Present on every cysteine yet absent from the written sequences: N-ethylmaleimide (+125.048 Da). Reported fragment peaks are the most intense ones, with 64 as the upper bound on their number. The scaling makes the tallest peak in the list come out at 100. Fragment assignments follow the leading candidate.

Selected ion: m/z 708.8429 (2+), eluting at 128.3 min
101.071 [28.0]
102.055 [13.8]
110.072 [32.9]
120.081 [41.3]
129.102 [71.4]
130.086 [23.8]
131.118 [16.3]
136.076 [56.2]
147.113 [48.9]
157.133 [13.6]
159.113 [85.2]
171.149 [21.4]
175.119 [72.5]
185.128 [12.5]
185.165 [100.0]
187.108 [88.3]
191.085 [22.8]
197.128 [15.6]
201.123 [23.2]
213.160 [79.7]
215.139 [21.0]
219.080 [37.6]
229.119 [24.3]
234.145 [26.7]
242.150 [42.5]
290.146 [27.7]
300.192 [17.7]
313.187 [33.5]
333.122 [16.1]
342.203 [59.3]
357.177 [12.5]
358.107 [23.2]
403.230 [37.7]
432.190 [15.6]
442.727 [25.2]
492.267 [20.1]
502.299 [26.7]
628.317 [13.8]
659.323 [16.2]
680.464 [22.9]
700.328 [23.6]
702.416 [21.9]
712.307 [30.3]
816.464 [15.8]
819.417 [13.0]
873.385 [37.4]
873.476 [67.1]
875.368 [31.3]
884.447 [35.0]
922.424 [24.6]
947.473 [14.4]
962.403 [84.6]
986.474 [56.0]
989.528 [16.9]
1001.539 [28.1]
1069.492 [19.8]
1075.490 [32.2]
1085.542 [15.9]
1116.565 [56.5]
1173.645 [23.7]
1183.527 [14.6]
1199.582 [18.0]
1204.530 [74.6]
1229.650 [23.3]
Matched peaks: 175.12 = y1, 712.31 = y5, 875.37 = y6, 962.40 = y7, 1075.49 = y8, 1204.53 = y9, 213.16 = b2, 342.20 = b3, 185.17 = a2, 700.33 = precursor-NH3^2+, 102.06 = imm(E), 136.08 = imm(Y)
Peptide candidates: {"IVEISYYNMER": "99%"}
Modifications: none
Precursor error: -3.0 ppm
Cleavages seen: 6 of 10
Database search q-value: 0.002
Protein: LD29171p (Sec71, Q9VJW1)
Protein positions: 1029-1039
Species: Drosophila melanogaster
Order not shown by the fragments: I1-V2, Y7-E10
Probably co-isolated: SVLDQGNSLVLDR (2+, m/z 708.38): 187.11 = b2, 290.15 = y2, 300.19 = b3, 403.23 = y3, 502.30 = y4, 702.42 = y6, 873.48 = y8, 1001.54 = y9, 1116.57 = y10, 1229.65 = y11

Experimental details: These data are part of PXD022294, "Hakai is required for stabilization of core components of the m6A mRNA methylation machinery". The specimen is from Drosophila melanogaster. The sample was digested using trypsin. Run on Q Exactive Plus, fragmented with HCD.